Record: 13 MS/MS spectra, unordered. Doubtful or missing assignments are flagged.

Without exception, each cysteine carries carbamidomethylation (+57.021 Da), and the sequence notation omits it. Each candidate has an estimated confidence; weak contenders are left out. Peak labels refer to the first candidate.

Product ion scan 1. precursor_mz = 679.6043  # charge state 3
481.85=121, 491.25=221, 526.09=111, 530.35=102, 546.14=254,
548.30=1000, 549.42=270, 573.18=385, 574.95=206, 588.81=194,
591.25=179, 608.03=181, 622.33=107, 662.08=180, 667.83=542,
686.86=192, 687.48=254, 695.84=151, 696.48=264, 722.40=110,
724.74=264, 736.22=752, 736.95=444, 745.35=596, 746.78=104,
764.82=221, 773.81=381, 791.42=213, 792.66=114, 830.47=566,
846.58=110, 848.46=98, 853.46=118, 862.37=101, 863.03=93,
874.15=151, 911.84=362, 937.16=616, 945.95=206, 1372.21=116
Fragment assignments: 491.25 -> y5; 548.30 -> y6; 791.42 -> y9; 848.46 -> y10; 874.15 -> b7; 695.84 -> b13²⁺; 745.35 -> b14²⁺; 773.81 -> b15²⁺; 945.95 -> b19²⁺; 530.35 -> y6-H2O; 608.03 -> b5-H3PO4; 481.85 -> b9-H3PO4²⁺; 546.14 -> b10-H3PO4²⁺; 574.95 -> b11-H3PO4²⁺; 686.86 -> b13-H2O²⁺; 696.48 -> b14-H3PO4²⁺; 736.22 -> b14-H2O²⁺; 724.74 -> b15-H3PO4²⁺; 764.82 -> b15-H2O²⁺; 937.16 -> b19-H2O²⁺; 549.42 -> y6 iso1
Proposed peptide: S[Phospho]GYHT[Phospho]PAGEEGGSVGGSSLK
Confidence: tentative
Could also be: SGY[Phospho]HT[Phospho]PAGEEGGSVGGSSLK, doubtful; S[Phospho]GY[Phospho]HTPAGEEGGSVGGSSLK, doubtful
The site of the modification is ambiguous.

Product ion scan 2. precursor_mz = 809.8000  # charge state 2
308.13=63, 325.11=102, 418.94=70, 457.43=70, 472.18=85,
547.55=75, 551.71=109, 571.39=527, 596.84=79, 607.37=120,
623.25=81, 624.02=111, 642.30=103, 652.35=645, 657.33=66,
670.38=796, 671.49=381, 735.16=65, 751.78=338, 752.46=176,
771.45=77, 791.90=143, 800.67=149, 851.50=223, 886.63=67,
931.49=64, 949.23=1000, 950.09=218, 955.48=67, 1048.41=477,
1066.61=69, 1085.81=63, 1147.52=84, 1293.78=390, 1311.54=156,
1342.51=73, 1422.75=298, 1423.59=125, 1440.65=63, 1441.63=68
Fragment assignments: 308.13 -> y2; 949.23 -> y7; 1048.41 -> y8; 1147.52 -> y9; 472.18 -> b4; 571.39 -> b5; 670.38 -> b6; 771.45 -> b7; 886.63 -> b8; 1311.54 -> b11; 1440.65 -> b12; 851.50 -> y7-H3PO4; 325.11 -> b3-H2O; 652.35 -> b6-H2O; 955.48 -> b9-H3PO4; 607.37 -> b11-H3PO4²⁺; 1342.51 -> b12-H3PO4; 1422.75 -> b12-H2O; 642.30 -> a6; 800.67 -> parent-H2O²⁺; 671.49 -> b6 iso1; 950.09 -> y7 iso1; 1441.63 -> b12 iso1
Proposed peptide: ERGEVVTDS[Phospho]EEEC
Confidence: confident
Modifications: phosphorylation on S9
Matched intensity: 74%
Bond coverage: 7 of 12
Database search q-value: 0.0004

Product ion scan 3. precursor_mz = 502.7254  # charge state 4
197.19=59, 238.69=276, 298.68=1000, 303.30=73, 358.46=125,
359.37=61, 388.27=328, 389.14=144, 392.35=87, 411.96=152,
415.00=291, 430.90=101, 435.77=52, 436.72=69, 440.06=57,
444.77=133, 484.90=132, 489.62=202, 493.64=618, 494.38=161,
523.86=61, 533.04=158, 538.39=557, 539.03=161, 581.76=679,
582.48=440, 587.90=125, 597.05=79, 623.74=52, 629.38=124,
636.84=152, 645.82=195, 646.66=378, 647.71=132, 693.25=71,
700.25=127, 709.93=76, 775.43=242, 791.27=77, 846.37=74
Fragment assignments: 791.27 -> y7; 538.39 -> y10²⁺; 581.76 -> y11²⁺; 411.96 -> y12³⁺; 645.82 -> y13²⁺; 709.93 -> y15²⁺; 775.43 -> b10; 846.37 -> b11; 298.68 -> y6-H3PO4²⁺; 693.25 -> y7-H3PO4; 489.62 -> y10-H3PO4²⁺; 533.04 -> y11-H3PO4²⁺; 597.05 -> y13-H3PO4²⁺; 629.38 -> b8-H2O; 700.25 -> b9-H2O; 415.00 -> b11-H2O²⁺; 388.27 -> y11³⁺ or b10²⁺
Proposed peptide: TM[Oxidation]GGVGAGAGASAGRPGSAHS[Phospho]R
Confidence: tentative
Could also be: TM[Oxidation]GGVGAGAGASAGRPGS[Phospho]AHSR, tentative
The site of the modification is ambiguous.

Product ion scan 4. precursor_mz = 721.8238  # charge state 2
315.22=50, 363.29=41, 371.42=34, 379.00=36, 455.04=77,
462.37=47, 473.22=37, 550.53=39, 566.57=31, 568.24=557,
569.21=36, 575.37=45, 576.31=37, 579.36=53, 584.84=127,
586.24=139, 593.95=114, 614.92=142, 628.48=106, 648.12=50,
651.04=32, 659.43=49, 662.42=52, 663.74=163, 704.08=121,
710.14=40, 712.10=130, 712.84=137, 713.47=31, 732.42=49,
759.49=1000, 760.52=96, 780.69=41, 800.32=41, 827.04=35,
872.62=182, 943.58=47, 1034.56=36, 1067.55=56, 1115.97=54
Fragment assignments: 462.37 -> y4; 575.37 -> y5; 662.42 -> y6; 759.49 -> y7; 872.62 -> y8; 943.58 -> y9; 550.53 -> y11-H3PO4²⁺; 593.95 -> y12-H3PO4²⁺; 473.22 -> b6-H3PO4; 586.24 -> b7-H3PO4; 712.84 -> parent-H2O²⁺; 760.52 -> y7 iso1
Proposed peptide: ASSS[Phospho]SALPSLEEGK
Confidence: tentative
Could also be: ASS[Phospho]SSALPSLEEGK, doubtful; ASSSS[Phospho]ALPSLEEGK, doubtful; AS[Phospho]SSSALPSLEEGK, doubtful
The site of the modification is ambiguous.

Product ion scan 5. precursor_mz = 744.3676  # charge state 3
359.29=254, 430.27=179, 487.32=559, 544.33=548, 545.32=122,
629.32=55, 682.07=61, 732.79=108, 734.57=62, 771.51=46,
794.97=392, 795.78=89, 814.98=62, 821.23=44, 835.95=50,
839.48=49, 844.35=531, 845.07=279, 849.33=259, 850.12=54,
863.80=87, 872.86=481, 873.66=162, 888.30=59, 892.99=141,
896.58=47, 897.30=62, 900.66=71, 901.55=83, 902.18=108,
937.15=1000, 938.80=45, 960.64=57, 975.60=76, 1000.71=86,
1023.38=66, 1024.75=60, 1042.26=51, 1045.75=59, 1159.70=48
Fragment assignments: 359.29 -> y3; 430.27 -> y4; 487.32 -> y5; 544.33 -> y6; 1000.71 -> y10; 814.98 -> y16²⁺; 863.80 -> y17²⁺; 960.64 -> y19²⁺; 849.33 -> b8; 794.97 -> b15²⁺; 844.35 -> b16²⁺; 872.86 -> b17²⁺; 901.55 -> b18²⁺; 937.15 -> b19²⁺; 888.30 -> b19-H3PO4²⁺; 545.32 -> y6 iso1
Proposed peptide: GSS[Phospho]PPPVFPVDAPFLVGGAPSR
Confidence: leaning
Could also be: GS[Phospho]SPPPVFPVDAPFLVGGAPSR, doubtful
The site of the modification is ambiguous.

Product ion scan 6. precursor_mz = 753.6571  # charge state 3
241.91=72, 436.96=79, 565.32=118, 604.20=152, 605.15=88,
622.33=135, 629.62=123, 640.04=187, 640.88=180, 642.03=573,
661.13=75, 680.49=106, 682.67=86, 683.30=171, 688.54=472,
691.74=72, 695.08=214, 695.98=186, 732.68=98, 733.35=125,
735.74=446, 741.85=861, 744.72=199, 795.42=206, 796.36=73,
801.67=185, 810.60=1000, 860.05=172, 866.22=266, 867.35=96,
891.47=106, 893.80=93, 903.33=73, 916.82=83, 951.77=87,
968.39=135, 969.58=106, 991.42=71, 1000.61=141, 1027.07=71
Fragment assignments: 565.32 -> y5; 680.49 -> y6; 795.42 -> y7; 866.22 -> y8; 810.60 -> y17²⁺; 860.05 -> y18²⁺; 916.82 -> y19²⁺; 1000.61 -> y21²⁺; 640.04 -> y14-H3PO4²⁺; 991.42 -> y21-H2O²⁺; 622.33 -> b7-H2O; 688.54 -> b16-H2O²⁺ or y14²⁺; 741.85 -> b18-H3PO4²⁺ or b8; 951.77 -> y21-H3PO4²⁺ or y20²⁺; 796.36 -> y7 iso1; 867.35 -> y8 iso1
Proposed peptide: ASTPALVTAAS[Phospho]GGGTAADDGADM[Oxidation]R
Confidence: tentative
Could also be: ASTPALVT[Phospho]AASGGGTAADDGADM[Oxidation]R, doubtful; ASTPALVTAASGGGT[Phospho]AADDGADM[Oxidation]R, doubtful
The site of the modification is ambiguous.

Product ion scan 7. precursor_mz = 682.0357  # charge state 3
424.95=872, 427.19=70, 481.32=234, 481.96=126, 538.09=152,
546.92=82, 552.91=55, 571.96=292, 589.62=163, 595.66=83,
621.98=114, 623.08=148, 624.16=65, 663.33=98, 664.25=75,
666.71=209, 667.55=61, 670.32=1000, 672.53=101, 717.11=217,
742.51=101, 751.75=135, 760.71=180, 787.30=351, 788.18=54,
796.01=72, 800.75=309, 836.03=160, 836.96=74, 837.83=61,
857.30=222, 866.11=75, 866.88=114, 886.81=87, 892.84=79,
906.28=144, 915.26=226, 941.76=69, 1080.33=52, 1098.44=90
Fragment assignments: 751.75 -> y6; 424.95 -> y7²⁺; 538.09 -> y9²⁺; 623.08 -> y11²⁺; 666.71 -> y12²⁺; 717.11 -> y13²⁺; 760.71 -> y14²⁺; 796.01 -> y15²⁺; 915.26 -> y17²⁺; 663.33 -> y19³⁺; 800.75 -> b9; 857.30 -> b10; 787.30 -> y15-H2O²⁺; 866.11 -> y17-H3PO4²⁺; 906.28 -> y17-H2O²⁺; 941.76 -> y18-H2O²⁺; 427.19 -> b6-H3PO4; 886.81 -> y16²⁺ or b19-H3PO4²⁺
Proposed peptide: GSAGT[Phospho]ASTSGLLLPPLRPLR
Confidence: tentative
Could also be: GSAGTAS[Phospho]TSGLLLPPLRPLR, tentative
The site of the modification is ambiguous.

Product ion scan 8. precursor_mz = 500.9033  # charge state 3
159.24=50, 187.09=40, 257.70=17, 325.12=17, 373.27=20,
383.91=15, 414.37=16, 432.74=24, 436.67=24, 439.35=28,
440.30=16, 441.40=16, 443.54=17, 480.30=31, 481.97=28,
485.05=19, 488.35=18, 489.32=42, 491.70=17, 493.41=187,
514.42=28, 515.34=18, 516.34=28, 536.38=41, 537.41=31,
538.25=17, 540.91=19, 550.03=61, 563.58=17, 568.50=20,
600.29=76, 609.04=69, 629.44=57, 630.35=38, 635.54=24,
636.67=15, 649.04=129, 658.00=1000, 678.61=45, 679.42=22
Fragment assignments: 514.42 -> y4; 493.41 -> y8²⁺; 550.03 -> y9²⁺; 600.29 -> y10²⁺; 658.00 -> y11²⁺; 187.09 -> b2; 516.34 -> b5; 609.04 -> y11-H3PO4²⁺; 649.04 -> y11-H2O²⁺; 159.24 -> a2
Proposed peptide: SVDTLLDKDSAT[Phospho]R
Confidence: tentative
Could also be: SVDTLLDKDS[Phospho]ATR, tentative
The site of the modification is ambiguous.

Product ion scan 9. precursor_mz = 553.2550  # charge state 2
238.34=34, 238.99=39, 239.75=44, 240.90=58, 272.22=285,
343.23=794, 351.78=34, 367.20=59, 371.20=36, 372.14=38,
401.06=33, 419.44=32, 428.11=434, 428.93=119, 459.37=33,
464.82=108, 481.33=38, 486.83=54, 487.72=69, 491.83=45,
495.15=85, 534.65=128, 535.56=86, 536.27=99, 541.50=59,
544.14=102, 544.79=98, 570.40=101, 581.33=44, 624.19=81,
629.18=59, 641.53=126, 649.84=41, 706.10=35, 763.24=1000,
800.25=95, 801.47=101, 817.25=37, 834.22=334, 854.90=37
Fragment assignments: 272.22 -> y2; 343.23 -> y3; 570.40 -> y5; 641.53 -> y6; 536.27 -> b5; 763.24 -> b7; 834.22 -> b8; 367.20 -> b4-H3PO4; 817.25 -> b8-NH3; 544.14 -> parent-H2O²⁺
Proposed peptide: [Gln->pyro-Glu]-QS[Phospho]SVANLAPR
Confidence: tentative
Could also be: [Gln->pyro-Glu]-QSS[Phospho]VANLAPR, tentative
The site of the modification is ambiguous.

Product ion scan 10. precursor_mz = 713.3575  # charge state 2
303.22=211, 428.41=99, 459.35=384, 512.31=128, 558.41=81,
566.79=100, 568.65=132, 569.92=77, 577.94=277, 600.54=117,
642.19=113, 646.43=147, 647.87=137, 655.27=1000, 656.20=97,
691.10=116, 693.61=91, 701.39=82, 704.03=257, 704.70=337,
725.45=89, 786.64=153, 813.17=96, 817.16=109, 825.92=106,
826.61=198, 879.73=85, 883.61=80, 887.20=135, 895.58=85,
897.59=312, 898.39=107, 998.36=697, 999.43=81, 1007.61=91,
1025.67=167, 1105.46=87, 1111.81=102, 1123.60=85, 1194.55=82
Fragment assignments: 303.22 -> y3; 459.35 -> y5; 558.41 -> y6; 725.45 -> y7; 826.61 -> y8; 897.59 -> y9; 998.36 -> y10; 1111.81 -> y11; 428.41 -> b4; 600.54 -> b6; 701.39 -> b7; 1123.60 -> b11; 1194.55 -> b12; 512.31 -> b5-NH3; 1007.61 -> b10-NH3; 1025.67 -> b11-H3PO4; 704.70 -> parent-H2O²⁺; 898.39 -> y9 iso1; 999.43 -> y10 iso1
Proposed peptide: LSNITATS[Phospho]VGVAGR
Confidence: fairly confident
Modifications: phosphorylation on S8
Matched intensity: 50%
Bond coverage: 9 of 13
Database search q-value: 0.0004

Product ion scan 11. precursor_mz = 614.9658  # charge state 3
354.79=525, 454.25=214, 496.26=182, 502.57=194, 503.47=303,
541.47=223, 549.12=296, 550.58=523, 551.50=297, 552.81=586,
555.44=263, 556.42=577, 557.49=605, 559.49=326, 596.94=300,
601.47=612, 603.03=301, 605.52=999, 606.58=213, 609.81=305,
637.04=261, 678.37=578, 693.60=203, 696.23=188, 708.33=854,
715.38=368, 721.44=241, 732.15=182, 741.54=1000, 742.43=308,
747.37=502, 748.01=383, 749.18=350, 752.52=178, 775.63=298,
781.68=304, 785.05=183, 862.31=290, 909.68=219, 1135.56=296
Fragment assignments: 708.33 -> y6; 354.79 -> y6²⁺; 721.44 -> y13²⁺; 1135.56 -> b12; 559.49 -> b12-H2O²⁺; 502.57 -> y10-H3PO4²⁺ or y9²⁺
Proposed peptide: GSSGIRPSPPQAPS[Phospho]PTAR
Confidence: fairly confident
Could also be: GSSGIRPSPPQAPSPT[Phospho]AR, doubtful
The site of the modification is ambiguous.
Modifications: phosphorylation on S14
Matched intensity: 16%
Bond coverage: 2 of 17
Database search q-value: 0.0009

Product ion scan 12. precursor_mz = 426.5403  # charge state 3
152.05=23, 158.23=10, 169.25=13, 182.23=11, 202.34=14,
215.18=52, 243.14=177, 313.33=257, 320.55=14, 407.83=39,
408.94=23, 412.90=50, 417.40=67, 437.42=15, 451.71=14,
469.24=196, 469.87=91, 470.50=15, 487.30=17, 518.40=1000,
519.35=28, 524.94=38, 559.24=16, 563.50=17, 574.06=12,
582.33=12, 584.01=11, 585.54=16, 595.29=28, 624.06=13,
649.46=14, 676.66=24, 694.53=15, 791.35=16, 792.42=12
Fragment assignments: 595.29 -> y4; 469.87 -> y7²⁺; 518.40 -> y8²⁺; 243.14 -> b2; 215.18 -> a2; 313.33 -> y2-H2O or y8-H3PO4³⁺; 469.24 -> b4-H2O or y8-H3PO4²⁺
Proposed peptide: LEPM[Oxidation]PVPS[Phospho]RR
Confidence: confident
Modifications: oxidation on M4 and phosphorylation on S8
Matched intensity: 76%
Bond coverage: 3 of 9
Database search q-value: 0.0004

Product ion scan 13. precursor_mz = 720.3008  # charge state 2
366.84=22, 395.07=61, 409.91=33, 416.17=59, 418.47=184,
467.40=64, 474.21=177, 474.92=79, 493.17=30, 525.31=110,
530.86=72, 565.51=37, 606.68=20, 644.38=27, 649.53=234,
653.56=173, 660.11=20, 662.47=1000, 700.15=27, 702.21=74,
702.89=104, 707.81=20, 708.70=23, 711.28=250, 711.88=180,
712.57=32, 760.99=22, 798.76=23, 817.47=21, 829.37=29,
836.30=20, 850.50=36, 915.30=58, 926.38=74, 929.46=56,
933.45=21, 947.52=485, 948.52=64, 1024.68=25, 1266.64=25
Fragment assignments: 525.31 -> y5; 662.47 -> y6; 850.50 -> y8; 947.52 -> y9; 474.21 -> y9²⁺; 530.86 -> y10²⁺; 493.17 -> b4; 915.30 -> b8; 644.38 -> y6-H2O; 929.46 -> y9-H2O; 565.51 -> y11-H3PO4²⁺; 395.07 -> b4-H3PO4; 817.47 -> b8-H3PO4; 1266.64 -> b12-H2O; 711.28 -> parent-H2O²⁺; 948.52 -> y9 iso1
Proposed peptide: [Gln->pyro-Glu]-QTS[Phospho]LPSTHPNGTH
Confidence: tentative
Could also be: [Gln->pyro-Glu]-QT[Phospho]SLPSTHPNGTH, tentative
The site of the modification is ambiguous.

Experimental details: The digesting enzyme was trypsin. MS/MS acquired on LTQ Orbitrap. Fragment m/z values are accurate only to about 0.5.